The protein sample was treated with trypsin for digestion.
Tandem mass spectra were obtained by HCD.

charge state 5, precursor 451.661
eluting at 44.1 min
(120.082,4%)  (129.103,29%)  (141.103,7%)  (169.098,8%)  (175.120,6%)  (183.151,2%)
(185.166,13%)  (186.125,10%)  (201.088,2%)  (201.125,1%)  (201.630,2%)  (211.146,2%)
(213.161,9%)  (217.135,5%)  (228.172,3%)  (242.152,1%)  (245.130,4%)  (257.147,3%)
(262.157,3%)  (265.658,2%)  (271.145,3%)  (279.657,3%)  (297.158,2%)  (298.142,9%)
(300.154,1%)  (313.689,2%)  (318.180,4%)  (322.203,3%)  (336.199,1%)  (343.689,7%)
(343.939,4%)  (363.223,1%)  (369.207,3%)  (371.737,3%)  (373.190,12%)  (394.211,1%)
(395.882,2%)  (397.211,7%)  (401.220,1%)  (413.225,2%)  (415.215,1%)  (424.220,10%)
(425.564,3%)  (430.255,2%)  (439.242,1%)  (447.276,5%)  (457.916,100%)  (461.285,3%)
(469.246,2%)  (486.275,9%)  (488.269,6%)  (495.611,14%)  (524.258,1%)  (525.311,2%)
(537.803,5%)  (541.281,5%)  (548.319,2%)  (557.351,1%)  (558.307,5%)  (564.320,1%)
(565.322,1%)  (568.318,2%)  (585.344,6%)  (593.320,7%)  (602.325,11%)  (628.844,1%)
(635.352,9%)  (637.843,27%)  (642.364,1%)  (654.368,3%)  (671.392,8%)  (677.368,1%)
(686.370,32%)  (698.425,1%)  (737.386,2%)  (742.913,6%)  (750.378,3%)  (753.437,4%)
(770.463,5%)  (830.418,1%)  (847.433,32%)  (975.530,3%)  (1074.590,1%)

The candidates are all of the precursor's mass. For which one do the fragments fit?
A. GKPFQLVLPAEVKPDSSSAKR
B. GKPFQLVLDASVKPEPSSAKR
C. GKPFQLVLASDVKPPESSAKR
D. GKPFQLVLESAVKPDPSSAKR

A.

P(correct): 0.99
What each peak is:
  457.916 y13 3+
  686.370 y13 2+
  847.433 y8
  637.843 y12 2+
  495.611 y14 3+
  185.166 internal-LV-CO
  373.190 internal-PFQ
  602.325 y11 2+
  424.220 y8 2+
  186.125 b2
  298.142 internal-PAE
  635.352 y6
  213.161 internal-LV
  486.275 internal-PFQL
  671.392 b6
  169.098 b2-NH3
  397.211 internal-PAEV
  593.320 y11-H2O 2+
  488.269 y9 2+
  585.344 internal-PFQLV
  742.913 y14 2+
  175.120 y1
  558.307 b5
  541.281 b5-NH3
  217.135 internal-PF-CO
  537.803 y10 2+
  770.463 b7
  120.082 immonium F
  245.130 internal-PF
  318.180 y6 2+
  753.437 b7-NH3
  975.530 y9
  654.368 b6-NH3
  750.378 y7
  228.172 internal-VK
  425.564 y12 3+
  271.145 b5-NH3 2+
  279.657 b5 2+
  461.285 y4
  525.311 internal-PAEVK
  183.151 internal-LP-CO
  548.319 y5
  201.088 internal-AE
  211.146 internal-LP
  413.225 b4-NH3
  265.658 y5-H2O 2+
  1074.590 y10
  628.844 y12-H2O 2+
  336.199 b6 2+
  677.368 y13-H2O 2+
  415.215 y8-H2O 2+
  564.320 p 4+
  698.425 internal-PFQLVL
  242.152 internal-QL